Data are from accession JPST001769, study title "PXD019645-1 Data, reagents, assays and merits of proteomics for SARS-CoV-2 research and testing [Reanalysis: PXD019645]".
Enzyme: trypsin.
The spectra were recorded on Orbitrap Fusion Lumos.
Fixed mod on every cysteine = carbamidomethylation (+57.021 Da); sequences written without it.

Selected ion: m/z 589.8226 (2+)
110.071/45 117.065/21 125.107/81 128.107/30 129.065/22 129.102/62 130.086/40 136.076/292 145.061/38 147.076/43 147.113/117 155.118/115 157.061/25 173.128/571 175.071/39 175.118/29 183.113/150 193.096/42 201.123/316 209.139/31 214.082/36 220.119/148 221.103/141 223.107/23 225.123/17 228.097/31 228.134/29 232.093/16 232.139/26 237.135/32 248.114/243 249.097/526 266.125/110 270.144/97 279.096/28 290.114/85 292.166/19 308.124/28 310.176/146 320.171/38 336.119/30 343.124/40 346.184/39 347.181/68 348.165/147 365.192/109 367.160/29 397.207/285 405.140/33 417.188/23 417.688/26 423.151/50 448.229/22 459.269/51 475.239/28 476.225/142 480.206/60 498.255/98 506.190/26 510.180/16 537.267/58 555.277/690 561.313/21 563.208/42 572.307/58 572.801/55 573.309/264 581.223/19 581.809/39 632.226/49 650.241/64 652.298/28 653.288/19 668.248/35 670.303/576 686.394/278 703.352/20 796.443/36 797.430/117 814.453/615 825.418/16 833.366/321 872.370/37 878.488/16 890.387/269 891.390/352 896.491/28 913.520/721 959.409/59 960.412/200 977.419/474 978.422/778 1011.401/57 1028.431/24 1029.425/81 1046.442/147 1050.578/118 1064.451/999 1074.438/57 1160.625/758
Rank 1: QHVQINLNGR, almost certain
Modifications: none
Theoretical neutral mass: 1177.6316 Da
Matched intensity: 27%
Bonds covered: 9 of 9
Annotation: 913.52 is y8 | 814.45 is y7 | 249.10 is b2-NH3 | 686.39 is y6 | 573.31 is y5 | 248.11 is b2-H2O | 348.17 is b3-NH3 | 476.23 is b4-NH3 | 1050.58 is y9 | 797.43 is y7-NH3 | 266.13 is b2 | 365.19 is b3 | 347.18 is b3-H2O | 459.27 is y4 | 110.07 is imm(H) | 346.18 is y3 | 175.12 is y1 | 896.49 is y8-NH3 | 475.24 is b4-H2O | 232.14 is y2 | 703.35 is b6-NH3